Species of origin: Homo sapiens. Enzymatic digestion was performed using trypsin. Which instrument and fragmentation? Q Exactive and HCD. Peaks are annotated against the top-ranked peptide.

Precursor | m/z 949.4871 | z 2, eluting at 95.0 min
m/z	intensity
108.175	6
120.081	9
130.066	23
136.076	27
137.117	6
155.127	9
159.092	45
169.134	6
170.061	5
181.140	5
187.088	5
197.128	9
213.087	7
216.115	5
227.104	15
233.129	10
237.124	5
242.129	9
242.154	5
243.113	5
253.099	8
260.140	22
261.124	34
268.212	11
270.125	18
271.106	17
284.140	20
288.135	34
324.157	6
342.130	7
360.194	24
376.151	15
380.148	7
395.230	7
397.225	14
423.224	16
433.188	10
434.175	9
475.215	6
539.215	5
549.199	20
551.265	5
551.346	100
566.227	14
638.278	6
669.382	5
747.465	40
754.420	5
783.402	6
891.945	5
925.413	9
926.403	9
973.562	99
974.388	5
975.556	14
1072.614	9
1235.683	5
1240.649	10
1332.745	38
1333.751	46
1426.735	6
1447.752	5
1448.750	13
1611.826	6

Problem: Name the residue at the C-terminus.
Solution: K, lysine.

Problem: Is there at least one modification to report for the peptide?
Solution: Yes (a heavy SILAC label on K15).

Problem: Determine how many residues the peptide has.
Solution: Residues: 15.

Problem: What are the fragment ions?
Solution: 136.08 [Y immonium]; 137.12 [y1-H2O]; 155.13 [y1]; 159.09 [W immonium]; 169.13 [internal-VP-CO]; 197.13 [internal-VP]; 213.09 [internal-DP]; 227.10 [internal-PE]; 233.13 [internal-PY-CO]; 260.14 [a2]; 261.12 [internal-PY]; 268.21 [y2]; 270.13 [b2-H2O]; 284.14 [internal-PW]; 288.14 [b2]; 324.16 [internal-PEP]; 360.19 [internal-PYV]; 376.15 [internal-YDP]; 380.15 [internal-TYD]; 397.23 [internal-PWL]; 423.22 [internal-VPEP]; 433.19 [b3-H2O]; 539.22 [internal-YDPY]; 551.35 [y4]; 566.23 [b4]; 747.47 [y6]; 925.41 [b7]; 973.56 [y8]; 1235.68 [y10]; 1332.75 [y11]; 1333.75 [y11 isotope]

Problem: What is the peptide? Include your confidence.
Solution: WTYDPYVPEPVPWLK[Label:13C(6)15N(2)]
Posterior probability: 99%

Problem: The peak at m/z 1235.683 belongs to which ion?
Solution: The signal at m/z 1235.683 corresponds to y10, namely the last 10 residues (YVPEPVPWLK), charge 1+.